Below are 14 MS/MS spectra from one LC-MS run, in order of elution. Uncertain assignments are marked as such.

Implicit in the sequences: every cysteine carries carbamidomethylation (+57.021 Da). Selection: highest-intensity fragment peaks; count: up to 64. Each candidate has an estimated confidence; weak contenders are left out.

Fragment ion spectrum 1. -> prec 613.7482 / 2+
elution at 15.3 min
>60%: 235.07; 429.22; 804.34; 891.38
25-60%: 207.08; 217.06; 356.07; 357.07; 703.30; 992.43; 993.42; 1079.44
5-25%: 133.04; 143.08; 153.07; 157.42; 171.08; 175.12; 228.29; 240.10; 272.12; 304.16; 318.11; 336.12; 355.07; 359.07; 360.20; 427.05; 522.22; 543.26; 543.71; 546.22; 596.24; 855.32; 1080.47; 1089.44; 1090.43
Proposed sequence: not identified

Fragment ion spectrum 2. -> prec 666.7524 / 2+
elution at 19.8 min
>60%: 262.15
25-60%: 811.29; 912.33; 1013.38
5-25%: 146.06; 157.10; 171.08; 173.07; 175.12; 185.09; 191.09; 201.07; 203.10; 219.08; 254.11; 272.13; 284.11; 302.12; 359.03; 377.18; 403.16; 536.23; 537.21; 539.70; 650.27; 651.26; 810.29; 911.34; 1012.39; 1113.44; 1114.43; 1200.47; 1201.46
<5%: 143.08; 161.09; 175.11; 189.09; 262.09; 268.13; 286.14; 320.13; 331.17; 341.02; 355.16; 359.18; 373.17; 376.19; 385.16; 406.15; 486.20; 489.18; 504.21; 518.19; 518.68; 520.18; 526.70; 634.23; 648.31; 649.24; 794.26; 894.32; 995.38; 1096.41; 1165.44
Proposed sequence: unknown
Part of the spectrum fits: MSTTTCNCNSR, 2+, precursor 666.26. Ions: 175.12 is y1; 219.08 is b2; 262.15 is y2; 320.13 is b3; 376.19 is y3; 536.23 is y4; 650.27 is y5; 810.29 is y6; 1012.39 is y8; 1113.44 is y9; 1200.47 is y10

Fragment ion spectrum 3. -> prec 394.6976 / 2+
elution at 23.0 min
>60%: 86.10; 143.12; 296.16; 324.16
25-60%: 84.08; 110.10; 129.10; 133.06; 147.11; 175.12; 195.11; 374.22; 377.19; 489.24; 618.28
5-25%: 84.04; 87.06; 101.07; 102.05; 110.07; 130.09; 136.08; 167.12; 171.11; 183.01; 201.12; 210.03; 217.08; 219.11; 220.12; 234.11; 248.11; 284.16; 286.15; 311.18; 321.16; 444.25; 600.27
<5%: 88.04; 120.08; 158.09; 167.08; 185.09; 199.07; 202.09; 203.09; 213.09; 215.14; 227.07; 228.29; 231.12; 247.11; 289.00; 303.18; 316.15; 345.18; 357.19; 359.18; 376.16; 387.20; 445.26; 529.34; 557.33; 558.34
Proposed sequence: GLEDAQR
Posterior probability: 0.90
Lower-ranked matches: none close
Explained peaks: 84.04 is Imm-E-18; 86.10 is Imm-L/I; 88.04 is Imm-D; 101.07 is Imm-Q; 102.05 is Imm-E; 143.12 is a2; 158.09 is y1-17; 171.11 is b2; 175.12 is y1; 286.15 is y2-17; 303.18 is y2; 357.19 is y3-17; 374.22 is y3; 489.24 is y4; 600.27 is y5-18; 618.28 is y5

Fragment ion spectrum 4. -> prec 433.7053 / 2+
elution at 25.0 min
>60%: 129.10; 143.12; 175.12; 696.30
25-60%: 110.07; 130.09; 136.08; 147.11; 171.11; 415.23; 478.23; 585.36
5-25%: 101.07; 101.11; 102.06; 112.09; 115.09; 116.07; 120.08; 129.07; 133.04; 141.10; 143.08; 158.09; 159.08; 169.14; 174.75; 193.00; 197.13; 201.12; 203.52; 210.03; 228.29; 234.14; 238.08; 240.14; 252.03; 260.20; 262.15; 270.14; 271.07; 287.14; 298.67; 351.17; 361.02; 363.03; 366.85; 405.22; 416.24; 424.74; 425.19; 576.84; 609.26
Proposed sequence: AVSMSESR
Posterior probability: 0.85
Lower-ranked matches: none close
Explained peaks: 102.06 is Imm-E; 112.09 is Imm-R-17; 143.12 is a2; 158.09 is y1-17; 171.11 is b2; 175.12 is y1; 240.14 is b3-18; 262.15 is y2; 425.19 is p-17(2+); 478.23 is y4; 609.26 is y5; 696.30 is y6

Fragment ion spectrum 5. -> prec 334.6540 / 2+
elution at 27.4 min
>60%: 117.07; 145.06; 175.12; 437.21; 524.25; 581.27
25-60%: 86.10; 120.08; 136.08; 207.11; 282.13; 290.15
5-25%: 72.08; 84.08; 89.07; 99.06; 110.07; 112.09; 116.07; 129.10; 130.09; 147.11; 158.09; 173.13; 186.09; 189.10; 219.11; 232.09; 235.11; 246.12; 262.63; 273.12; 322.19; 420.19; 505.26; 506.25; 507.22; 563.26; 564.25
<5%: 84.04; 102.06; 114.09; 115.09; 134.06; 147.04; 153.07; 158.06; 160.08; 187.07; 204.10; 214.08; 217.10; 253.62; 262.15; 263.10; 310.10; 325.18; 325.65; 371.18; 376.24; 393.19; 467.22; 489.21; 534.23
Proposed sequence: none found

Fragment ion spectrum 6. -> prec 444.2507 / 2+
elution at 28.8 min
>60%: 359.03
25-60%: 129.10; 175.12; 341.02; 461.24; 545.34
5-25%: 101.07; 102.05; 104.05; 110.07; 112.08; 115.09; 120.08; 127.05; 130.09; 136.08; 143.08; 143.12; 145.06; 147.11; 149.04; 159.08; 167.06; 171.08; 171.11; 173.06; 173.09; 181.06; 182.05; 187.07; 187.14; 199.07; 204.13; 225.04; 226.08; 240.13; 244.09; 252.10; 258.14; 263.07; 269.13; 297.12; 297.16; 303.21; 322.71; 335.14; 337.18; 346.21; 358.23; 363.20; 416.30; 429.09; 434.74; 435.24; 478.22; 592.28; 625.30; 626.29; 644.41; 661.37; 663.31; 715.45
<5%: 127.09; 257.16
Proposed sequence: GDAVELKR
Posterior probability: 0.95
Lower-ranked matches: none close
Explained peaks: 102.05 is Imm-E; 145.06 is a2; 173.06 is b2; 175.12 is y1; 226.08 is b3-18; 244.09 is b3; 303.21 is y2; 322.71 is y5(2+); 358.23 is y6(2+); 416.30 is y3; 545.34 is y4; 644.41 is y5; 715.45 is y6

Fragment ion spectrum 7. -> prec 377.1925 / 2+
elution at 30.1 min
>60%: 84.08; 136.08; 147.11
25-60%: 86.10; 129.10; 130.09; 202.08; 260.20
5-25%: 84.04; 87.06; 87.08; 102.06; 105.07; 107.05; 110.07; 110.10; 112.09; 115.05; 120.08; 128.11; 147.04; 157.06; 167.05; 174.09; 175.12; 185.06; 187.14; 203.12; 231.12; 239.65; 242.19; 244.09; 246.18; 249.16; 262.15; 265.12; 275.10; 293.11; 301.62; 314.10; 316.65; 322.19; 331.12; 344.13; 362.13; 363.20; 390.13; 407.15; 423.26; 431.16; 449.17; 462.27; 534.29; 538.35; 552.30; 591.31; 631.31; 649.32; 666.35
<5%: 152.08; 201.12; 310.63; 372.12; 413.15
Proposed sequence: SFGDSIK
Posterior probability: 0.65
Lower-ranked matches: none close
Explained peaks: 84.08 is Imm-K-17; 86.10 is Imm-L/I; 120.08 is Imm-F; 129.10 is y1-18; 130.09 is y1-17; 147.11 is y1; 242.19 is y2-18; 260.20 is y2; 407.15 is b4; 649.32 is y6-17; 666.35 is y6

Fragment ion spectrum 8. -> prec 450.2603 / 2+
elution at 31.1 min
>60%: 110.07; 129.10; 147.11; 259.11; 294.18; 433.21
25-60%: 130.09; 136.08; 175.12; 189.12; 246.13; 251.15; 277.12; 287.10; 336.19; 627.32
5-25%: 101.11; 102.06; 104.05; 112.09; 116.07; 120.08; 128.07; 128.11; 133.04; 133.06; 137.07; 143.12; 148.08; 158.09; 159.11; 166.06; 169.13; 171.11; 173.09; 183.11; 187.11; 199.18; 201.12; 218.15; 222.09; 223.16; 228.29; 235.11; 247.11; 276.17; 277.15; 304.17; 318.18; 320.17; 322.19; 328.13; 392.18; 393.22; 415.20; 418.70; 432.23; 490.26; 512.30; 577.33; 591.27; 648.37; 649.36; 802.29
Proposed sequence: unknown

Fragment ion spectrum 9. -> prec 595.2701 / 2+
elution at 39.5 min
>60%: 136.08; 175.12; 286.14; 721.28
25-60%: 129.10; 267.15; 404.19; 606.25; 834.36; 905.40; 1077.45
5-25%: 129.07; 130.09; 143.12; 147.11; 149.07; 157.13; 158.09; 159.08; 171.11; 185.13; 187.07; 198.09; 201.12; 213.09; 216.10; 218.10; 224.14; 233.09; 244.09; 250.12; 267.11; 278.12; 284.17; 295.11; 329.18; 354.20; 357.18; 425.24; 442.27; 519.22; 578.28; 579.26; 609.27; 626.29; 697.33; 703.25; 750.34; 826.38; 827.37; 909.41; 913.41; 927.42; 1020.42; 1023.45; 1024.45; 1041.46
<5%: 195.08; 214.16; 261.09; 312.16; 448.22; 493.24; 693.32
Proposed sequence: no peptide assigned

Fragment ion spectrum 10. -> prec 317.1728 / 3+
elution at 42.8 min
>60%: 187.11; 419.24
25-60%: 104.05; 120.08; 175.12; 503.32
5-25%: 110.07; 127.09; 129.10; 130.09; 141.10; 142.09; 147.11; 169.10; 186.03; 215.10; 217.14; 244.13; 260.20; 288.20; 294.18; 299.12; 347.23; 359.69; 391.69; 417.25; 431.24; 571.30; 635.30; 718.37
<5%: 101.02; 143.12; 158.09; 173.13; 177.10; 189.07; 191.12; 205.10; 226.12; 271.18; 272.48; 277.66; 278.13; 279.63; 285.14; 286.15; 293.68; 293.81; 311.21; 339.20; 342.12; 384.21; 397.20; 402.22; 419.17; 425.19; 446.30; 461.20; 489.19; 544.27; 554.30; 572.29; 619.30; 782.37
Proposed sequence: no confident match

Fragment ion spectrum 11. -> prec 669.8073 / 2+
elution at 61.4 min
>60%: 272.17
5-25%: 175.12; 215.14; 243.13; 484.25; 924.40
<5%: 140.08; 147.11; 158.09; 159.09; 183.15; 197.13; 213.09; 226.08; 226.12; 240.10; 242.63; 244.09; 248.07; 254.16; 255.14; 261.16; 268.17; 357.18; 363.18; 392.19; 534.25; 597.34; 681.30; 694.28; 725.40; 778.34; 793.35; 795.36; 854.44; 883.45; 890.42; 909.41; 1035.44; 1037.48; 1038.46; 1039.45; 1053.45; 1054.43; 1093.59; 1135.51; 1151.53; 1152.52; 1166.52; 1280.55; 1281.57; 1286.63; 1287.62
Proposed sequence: ATLEMVECETR
Posterior probability: 0.90
Lower-ranked matches: none close
Explained peaks: 158.09 is y1-17; 175.12 is y1; 268.17 is b3-18; 694.28 is y5; 793.35 is y6; 924.40 is y7; 1035.44 is y8-18; 1053.45 is y8; 1166.52 is y9
Looks chimeric with: LENPQHGNFNEQLPDPR, 3+, precursor 668.99. Ions: 243.13 is b2; 272.17 is y2; 357.18 is b3; 484.25 is y4; 597.34 is y5; 725.40 is y6; 854.44 is y7; 890.42 is b8; 1037.48 is b9

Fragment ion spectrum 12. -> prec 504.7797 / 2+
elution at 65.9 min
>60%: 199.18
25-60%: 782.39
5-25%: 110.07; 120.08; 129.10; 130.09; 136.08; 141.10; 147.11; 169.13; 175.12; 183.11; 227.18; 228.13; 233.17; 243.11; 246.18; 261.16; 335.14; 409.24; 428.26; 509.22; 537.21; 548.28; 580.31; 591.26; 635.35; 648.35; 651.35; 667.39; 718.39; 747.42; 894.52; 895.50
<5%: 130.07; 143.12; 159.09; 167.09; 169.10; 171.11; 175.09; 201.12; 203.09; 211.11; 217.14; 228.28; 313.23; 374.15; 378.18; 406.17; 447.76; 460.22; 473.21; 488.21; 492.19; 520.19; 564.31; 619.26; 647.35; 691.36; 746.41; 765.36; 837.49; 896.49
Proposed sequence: unknown

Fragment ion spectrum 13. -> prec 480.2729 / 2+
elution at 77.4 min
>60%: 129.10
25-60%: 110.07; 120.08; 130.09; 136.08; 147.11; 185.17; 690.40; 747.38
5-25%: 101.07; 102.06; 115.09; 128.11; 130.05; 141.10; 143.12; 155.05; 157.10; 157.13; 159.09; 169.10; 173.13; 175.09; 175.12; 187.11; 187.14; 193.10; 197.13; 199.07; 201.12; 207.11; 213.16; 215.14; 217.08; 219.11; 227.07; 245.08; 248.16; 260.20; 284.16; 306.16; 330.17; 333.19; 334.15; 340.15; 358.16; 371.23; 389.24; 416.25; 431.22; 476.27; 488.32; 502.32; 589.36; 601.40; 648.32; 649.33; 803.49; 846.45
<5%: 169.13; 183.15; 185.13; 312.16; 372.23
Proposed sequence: IVVGDLMGR
Posterior probability: 0.85
Lower-ranked matches: none close
Explained peaks: 175.12 is y1; 185.17 is a2; 213.16 is b2; 476.27 is y4; 648.32 is y6; 747.38 is y7; 846.45 is y8

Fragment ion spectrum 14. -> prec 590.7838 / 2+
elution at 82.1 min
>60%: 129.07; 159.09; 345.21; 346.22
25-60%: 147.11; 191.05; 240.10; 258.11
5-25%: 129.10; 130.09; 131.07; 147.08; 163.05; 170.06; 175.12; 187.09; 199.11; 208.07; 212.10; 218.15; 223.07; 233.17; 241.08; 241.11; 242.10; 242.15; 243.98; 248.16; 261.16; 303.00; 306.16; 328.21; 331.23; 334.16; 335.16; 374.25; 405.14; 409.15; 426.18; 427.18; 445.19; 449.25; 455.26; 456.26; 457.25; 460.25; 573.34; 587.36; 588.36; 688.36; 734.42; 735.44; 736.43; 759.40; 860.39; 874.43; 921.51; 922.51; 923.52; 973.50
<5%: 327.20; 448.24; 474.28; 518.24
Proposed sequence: none found

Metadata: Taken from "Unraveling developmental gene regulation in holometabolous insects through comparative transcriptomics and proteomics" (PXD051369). organism=Bombyx mori. Conditions of this sample: material: whole animal; time: egg, freshly laid (white); stage: egg. Digestion enzyme: trypsin. Recorded with HCD fragmentation (instrument: Orbitrap Exploris 480).